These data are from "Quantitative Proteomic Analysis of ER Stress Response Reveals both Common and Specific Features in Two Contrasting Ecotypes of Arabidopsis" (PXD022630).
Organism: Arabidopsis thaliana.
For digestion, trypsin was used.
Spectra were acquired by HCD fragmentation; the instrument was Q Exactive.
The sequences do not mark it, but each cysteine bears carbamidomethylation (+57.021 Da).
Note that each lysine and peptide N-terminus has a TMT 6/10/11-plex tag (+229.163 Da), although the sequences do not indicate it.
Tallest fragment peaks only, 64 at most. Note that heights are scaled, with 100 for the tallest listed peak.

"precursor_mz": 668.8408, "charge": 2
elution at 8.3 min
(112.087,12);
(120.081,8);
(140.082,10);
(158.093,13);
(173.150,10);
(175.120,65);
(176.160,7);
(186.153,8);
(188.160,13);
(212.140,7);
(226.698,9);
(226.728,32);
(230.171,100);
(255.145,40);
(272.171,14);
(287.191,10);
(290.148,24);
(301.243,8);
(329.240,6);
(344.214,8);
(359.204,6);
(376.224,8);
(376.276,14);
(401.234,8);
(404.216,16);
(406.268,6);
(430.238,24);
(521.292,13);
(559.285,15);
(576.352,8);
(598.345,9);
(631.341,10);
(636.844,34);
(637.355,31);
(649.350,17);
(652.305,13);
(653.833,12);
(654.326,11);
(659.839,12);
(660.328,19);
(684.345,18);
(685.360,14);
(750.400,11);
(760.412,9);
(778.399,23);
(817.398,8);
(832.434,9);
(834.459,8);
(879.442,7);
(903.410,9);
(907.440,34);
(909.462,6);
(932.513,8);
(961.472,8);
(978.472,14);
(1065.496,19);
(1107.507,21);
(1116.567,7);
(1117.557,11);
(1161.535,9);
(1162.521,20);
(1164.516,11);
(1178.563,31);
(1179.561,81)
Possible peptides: {"GFSQEEASPR": 0.90}
Precursor mass error: +3.6 ppm
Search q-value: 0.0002
Neutral mass: 1335.667 Da
Ion assignments: 230.171 [cleaved tag], 175.120 [y1+], 255.145 [y2-NH3+], 907.440 [b6+], 430.238 [y4+], 778.399 [b5+], 1065.496 [b8+], 660.328 [prec-NH3++], 649.350 [b4+], 559.285 [y5+], 978.472 [b7+], 272.171 [y2+], 158.093 [y1-NH3+], 521.292 [b3+], 659.839 [prec-H2O++], 112.087 [immonium R-NH3], 750.400 [a5+], 287.191 [b1+], 631.341 [b4-H2O+], 903.410 [y8+], 120.081 [immonium F], 961.472 [b7-NH3+], 879.442 [a6+], 406.268 [a2+], 359.204 [y3+]